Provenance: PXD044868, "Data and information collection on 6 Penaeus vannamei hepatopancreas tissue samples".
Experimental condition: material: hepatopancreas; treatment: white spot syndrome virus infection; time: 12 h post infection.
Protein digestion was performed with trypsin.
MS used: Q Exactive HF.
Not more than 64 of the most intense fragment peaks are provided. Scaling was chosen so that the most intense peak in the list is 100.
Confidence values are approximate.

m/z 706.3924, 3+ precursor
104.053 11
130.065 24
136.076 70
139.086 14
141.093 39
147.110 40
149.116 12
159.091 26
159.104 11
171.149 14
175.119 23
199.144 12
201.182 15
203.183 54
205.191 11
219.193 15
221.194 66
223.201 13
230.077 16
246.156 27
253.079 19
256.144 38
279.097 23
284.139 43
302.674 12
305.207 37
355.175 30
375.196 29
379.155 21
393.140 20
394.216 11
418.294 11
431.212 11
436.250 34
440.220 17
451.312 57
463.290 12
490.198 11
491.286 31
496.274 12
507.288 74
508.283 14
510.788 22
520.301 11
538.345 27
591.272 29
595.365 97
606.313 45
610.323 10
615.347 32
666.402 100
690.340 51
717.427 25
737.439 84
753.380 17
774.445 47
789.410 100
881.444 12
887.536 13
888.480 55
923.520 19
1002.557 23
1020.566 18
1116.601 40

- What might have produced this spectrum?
    [+304.2054]-MAPLGLDNLVVVTDEAR - almost certain

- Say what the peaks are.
  Imm-M at 104.053; y1 at 175.119; y2 at 246.156; y3 at 375.196; b1 at 436.250; internal-PLGLD at 496.274; b2 at 507.288; y5 at 591.272; internal-PLGLDN at 610.323; y6 at 690.340; b4 at 717.427; b5 at 774.445; y7 at 789.410; b6 at 887.536; y8 at 888.480; b7 at 1002.557; b8 at 1116.601